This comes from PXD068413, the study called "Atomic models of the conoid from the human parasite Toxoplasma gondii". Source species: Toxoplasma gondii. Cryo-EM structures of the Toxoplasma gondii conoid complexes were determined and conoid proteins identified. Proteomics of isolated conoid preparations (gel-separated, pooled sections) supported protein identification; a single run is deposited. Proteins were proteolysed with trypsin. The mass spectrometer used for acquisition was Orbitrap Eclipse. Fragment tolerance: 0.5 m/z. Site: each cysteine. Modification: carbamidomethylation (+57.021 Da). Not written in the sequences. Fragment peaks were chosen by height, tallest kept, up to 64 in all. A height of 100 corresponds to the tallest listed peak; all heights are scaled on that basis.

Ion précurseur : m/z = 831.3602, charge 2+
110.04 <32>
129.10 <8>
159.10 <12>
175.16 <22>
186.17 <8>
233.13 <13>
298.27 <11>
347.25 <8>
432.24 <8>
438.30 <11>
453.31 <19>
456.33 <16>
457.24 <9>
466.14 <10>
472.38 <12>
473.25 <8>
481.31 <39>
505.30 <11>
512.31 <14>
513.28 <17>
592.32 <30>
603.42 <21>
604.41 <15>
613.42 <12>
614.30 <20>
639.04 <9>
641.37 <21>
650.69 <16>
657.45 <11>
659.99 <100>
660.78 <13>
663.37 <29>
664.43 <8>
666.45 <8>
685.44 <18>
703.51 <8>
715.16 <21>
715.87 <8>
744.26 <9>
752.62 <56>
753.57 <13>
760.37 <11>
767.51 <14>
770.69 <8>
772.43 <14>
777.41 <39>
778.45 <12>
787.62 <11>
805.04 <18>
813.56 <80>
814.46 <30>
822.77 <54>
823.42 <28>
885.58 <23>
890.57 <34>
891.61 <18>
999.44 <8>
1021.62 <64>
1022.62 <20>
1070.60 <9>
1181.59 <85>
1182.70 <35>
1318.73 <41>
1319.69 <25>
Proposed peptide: SAGQHCMLNASGGSER (near certain, 99%)
Modifications: only the fixed ones; Chemical formula: C63H104N24O25S2; Mass error: +0.8 ppm; Share of listed intensity explained: 62%; Backbone bonds with an ion: 10 of 15; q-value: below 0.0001; Protein match: Uncharacterized protein (TGME49_201760, A0A125YUC9); Location: 291-306; Species: Toxoplasma gondii; Neutral mass: 1660.706 Da; Order taken from the database: S1-A2, G3-Q4, G12-E15
Fragment matches: 110.04 [imm H] | 159.10 [b2] | 175.16 [y1] | 453.31 [a5] | 481.31 [b5] | 505.30 [y5] | 592.32 [y6] | 613.42 [a6] | 641.37 [b6] | 659.99 [y12++] | 663.37 [y7] | 664.43 [y7 13C] | 752.62 [y14++] | 760.37 [y8-NH3] | 772.43 [b7] | 777.41 [y8] | 778.45 [y8 13C] | 822.77 [precursor-H2O++] | 885.58 [b8] | 890.57 [y9] | 891.61 [y9 13C] | 999.44 [b9] | 1021.62 [y10] | 1022.62 [y10 13C] | 1070.60 [b10] | 1181.59 [y11] | 1182.70 [y11 13C] | 1318.73 [y12] | 1319.69 [y12 13C]